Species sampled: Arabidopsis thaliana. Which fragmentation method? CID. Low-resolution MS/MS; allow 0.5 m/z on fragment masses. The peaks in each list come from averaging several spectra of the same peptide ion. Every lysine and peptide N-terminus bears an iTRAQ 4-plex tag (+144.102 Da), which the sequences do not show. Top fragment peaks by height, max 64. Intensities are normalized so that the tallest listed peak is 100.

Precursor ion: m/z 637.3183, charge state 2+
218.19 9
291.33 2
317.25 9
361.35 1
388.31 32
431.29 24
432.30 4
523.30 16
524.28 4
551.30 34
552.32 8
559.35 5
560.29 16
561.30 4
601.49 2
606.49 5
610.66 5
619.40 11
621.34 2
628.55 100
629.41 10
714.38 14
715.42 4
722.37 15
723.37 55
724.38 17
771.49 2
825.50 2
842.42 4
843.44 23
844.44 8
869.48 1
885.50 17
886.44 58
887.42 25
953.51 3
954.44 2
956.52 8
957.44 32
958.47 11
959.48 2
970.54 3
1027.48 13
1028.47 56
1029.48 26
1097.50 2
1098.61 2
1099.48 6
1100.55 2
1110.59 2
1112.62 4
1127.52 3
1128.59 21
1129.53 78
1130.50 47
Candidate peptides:
1. TAAYYQ[+0.9840]QGAR (favoured, 70%)
2. TAAYYQQ[+0.9840]GAR (outside chance, 30%)
The site of the modification is ambiguous.
Peak annotations for the first candidate: 628.55 p-H2O++, 886.44 y7, 1028.47 y9, 723.37 y6, 551.30 b4, 388.31 b3, 957.44 y8, 1029.48 y9 isotope, 887.42 y7 isotope, 431.29 y4, 843.44 b6, 724.38 y6 isotope, 560.29 y5, 523.30 a4, 714.38 b5, 958.47 y8 isotope, 317.25 b2, 218.19 a1, 844.44 b6 isotope, 552.32 b4 isotope, 1099.48 b9, 561.30 y5 isotope, 715.42 b5 isotope, 432.30 y4 isotope, 953.51 b7-H2O, 1100.55 b9 isotope, 825.50 b6-H2O